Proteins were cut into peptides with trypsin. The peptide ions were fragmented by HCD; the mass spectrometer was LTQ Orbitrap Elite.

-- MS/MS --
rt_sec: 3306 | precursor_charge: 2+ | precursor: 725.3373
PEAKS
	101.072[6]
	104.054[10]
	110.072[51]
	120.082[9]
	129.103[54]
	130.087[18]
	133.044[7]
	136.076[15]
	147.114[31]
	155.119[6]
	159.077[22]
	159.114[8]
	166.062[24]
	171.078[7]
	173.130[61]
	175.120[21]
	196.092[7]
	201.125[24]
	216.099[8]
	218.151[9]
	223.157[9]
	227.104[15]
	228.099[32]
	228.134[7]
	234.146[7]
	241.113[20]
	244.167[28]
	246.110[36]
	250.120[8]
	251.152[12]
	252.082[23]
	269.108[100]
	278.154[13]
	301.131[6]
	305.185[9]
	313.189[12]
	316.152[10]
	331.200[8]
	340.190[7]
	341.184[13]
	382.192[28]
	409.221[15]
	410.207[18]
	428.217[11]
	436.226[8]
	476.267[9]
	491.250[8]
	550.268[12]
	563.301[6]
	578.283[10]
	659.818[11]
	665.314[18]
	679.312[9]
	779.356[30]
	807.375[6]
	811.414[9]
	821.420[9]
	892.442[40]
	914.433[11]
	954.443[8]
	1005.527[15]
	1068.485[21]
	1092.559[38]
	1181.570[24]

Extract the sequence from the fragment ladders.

For the precursor at m/z 725.3373 in charge state 2+, the neutral mass is 1448.660 Da.

For the y series, read from the C-terminus and start from water plus a proton (19.018):
y1 147.114: +128.096 = K
y2 278.154: +131.040 = M
y4 436.226: +158.072 = a gap that could be A + S, or G + T
y5 550.268: +114.042 = N
y6 679.312: +129.044 = E
y7 807.375: +128.063 = Q
y8 954.443: +147.068 = F
y9 1068.485: +114.042 = N
y10 1181.570: +113.085 = L/I
Last y ion to MH+: 268.10 = a gap that could be H + M

b-ion ladder, read starting at the N-terminus, from a single proton (1.007):
b2 269.108: +268.101 = a gap that could be H + M
b3 382.192: +113.084 = L/I

Sequence with mass gaps: (268.101 Da)LNFQEN(158.072 Da)MK. Any L could be I.

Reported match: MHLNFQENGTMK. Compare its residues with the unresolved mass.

MH weighs 268.099, for the gap of 268.101.
GT weighs 158.069, for the gap of 158.072.
Peptide mass: 1448.654 Da (calculated).

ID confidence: 99%
Peak assignments: 147.11 -> y1 +K; 278.15 -> y2 +M; 436.23 -> y4 +GT; 550.27 -> y5 +N; 679.31 -> y6 +E; 807.38 -> y7 +Q; 954.44 -> y8 +F; 1068.49 -> y9 +N; 1181.57 -> y10 +L; 659.82 -> y11^2 +H; 269.11 -> b2 +MH; 382.19 -> b3 +L; 129.10 -> y1-H2O; 130.09 -> y1-NH3; 241.11 -> a2; 101.07 -> Imm-Q; 104.05 -> Imm-M; 110.07 -> Imm-H; 120.08 -> Imm-F
Likely interfering peptide: TGSISIINSSGEASK (2+, m/z 725.87): 159.08 -> b2; 234.15 -> y2; 246.11 -> b3; 305.19 -> y3; 491.25 -> y5; 578.28 -> y6; 665.31 -> y7; 779.36 -> y8; 892.44 -> y9; 1005.53 -> y10; 1092.56 -> y11